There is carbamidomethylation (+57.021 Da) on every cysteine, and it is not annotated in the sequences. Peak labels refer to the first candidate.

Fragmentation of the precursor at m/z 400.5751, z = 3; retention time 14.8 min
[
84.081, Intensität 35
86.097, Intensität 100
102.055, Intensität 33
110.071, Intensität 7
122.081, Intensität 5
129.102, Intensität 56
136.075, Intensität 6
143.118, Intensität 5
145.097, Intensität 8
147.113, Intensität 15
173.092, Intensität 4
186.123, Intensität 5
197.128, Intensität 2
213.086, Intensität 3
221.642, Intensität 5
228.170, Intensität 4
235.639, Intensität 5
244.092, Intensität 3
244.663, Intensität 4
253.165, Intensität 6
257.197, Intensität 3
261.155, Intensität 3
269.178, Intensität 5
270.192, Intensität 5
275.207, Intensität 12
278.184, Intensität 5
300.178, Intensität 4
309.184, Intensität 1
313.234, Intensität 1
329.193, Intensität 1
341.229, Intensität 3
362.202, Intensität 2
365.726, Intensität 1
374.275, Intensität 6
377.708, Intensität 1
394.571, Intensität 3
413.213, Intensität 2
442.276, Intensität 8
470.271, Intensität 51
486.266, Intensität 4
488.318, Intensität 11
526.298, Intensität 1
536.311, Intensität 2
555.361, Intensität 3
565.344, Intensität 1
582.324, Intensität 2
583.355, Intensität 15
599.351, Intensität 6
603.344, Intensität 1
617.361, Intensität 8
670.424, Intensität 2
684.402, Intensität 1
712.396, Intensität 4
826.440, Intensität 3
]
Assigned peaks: y1 147.113, y2 275.207, y3 374.275, y4 488.318, y4++ 244.663, y5 617.361, y5++ 309.184, y6++ 365.726, b2 270.192, b3 341.229, b4 470.271, b4++ 235.639, b5 583.355, b6 712.396, b7 826.440, y1-H2O 129.102, y2-H2O 257.197, y5-H2O 599.351, y5-H2O++ 300.178, b2-NH3 253.165, b5-H2O 565.344, a3 313.234, a4 442.276, a5 555.361, a6 684.402, parent-H2O+++ 394.571, VK internal 228.170, EN internal 244.092, immonium K-NH3 84.081, immonium L/I 86.097, immonium E 102.055
Top hit: LRAEIENVKK (prob. 0.99)
Modified residues: none
Backbone bonds with an ion: 8 of 9
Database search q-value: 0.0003
Observed mass: 1198.703 Da

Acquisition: The analysed material came from Bos taurus. Rumen fluid bead-beaten in SDS/DTT lysis buffer, brief SDS-PAGE clean-up, in-gel reduction, alkylation and trypsin digestion, C18 ZipTip; nano-LC-MS/MS on Q Exactive HF, label-free quantification (FragPipe/IonQuant). Sample details: material: rumen fluid; extract: SDS lysate, in-gel tryptic digest. Proteins were proteolysed with trypsin. Source instrument: Q Exactive HF.